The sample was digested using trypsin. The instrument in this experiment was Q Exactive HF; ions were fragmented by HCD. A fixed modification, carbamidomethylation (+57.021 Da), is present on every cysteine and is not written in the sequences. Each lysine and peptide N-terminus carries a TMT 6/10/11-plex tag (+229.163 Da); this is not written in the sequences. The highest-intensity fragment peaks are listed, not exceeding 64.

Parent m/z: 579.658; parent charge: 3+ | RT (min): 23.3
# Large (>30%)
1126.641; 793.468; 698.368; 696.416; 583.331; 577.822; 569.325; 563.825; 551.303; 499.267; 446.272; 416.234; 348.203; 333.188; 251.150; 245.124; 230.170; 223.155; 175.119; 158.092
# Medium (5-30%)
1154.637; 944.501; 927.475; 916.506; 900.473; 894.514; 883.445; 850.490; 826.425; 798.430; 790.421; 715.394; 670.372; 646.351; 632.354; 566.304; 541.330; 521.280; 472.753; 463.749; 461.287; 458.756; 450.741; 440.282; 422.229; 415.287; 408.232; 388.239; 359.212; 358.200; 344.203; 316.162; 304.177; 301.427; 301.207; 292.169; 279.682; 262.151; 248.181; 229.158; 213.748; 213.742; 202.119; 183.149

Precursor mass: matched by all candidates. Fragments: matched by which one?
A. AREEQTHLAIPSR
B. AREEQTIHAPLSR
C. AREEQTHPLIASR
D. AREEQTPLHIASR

D, peptide AREEQTPLHIASR. Tally of matched b and y ions: 11 for A, 11 for B, 14 for C and 20 for D.

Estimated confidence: high
Fragment ions: 175.119 is y1, 793.468 is y7, 446.272 is y4, 583.331 is y5, 333.188 is y3, 223.155 is internal LH-CO, 251.150 is internal LH, 577.822 is b8 2+, 230.170 is tag ion, 1126.641 is a8, 698.368 is b4-NH3, 158.092 is y1-NH3, 569.325 is b3-NH3, 348.203 is internal PLH, 696.416 is y6, 245.124 is y2-NH3, 1154.637 is b8, 715.394 is b4, 440.282 is b2-NH3, 358.200 is b4 2+, 826.425 is b5-NH3, 292.169 is y5 2+, 916.506 is a6, 301.207 is b1, 262.151 is y2, 944.501 is b6, 646.351 is b9 2+, 566.304 is y5-NH3, 472.753 is b6 2+, 229.158 is b2 2+, 521.280 is b7 2+, 463.749 is b6-H2O 2+, 927.475 is b6-NH3, 316.162 is y3-NH3, 422.229 is b5 2+, 894.514 is y8, 461.287 is internal PLHI